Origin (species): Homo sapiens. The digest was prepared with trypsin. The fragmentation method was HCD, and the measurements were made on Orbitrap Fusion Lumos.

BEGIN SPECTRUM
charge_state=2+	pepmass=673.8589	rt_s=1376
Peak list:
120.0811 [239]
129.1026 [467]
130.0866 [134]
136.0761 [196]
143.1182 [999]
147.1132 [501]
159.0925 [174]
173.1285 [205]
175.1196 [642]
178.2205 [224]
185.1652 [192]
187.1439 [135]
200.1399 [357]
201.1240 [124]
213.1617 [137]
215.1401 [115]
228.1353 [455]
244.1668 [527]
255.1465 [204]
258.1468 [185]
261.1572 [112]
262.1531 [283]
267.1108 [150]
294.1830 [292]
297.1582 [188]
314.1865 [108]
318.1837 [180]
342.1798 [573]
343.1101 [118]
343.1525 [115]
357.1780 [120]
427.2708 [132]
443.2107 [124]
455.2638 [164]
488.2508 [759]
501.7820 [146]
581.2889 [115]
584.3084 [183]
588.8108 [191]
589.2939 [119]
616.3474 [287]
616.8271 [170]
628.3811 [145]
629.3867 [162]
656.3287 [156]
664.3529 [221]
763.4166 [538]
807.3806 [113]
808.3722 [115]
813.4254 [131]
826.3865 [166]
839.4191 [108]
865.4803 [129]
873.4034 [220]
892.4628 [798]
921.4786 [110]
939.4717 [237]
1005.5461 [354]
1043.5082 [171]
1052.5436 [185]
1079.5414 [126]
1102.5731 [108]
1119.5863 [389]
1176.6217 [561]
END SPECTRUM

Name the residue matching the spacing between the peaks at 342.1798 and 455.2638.
The spacing of 113.0840 matches leucine or isoleucine (L/I), whose residue mass is 113.0841.

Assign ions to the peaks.
175.12 y1 +R; 262.15 y2 +S; 488.25 y4 +PE; 616.35 y5 +K; 763.42 y6 +F; 892.46 y7 +E; 1005.55 y8 +I; 1119.59 y9 +N; 1176.62 y10 +G; 588.81 y10^2+; 228.14 b2 +[Carbamidomethyl]-LG; 342.18 b3 +N; 455.26 b4 +I; 584.31 b5 +E; 1102.57 y9-NH3; 143.12 a1; 200.14 a2; 314.19 a3; 427.27 a4; 357.18 internal-NIE; 120.08 Imm-F

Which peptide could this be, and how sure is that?
[Carbamidomethyl]-LGNIEFKPESR
Assignment confidence: strong, 90%

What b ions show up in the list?
b2, b3, b4 and b5.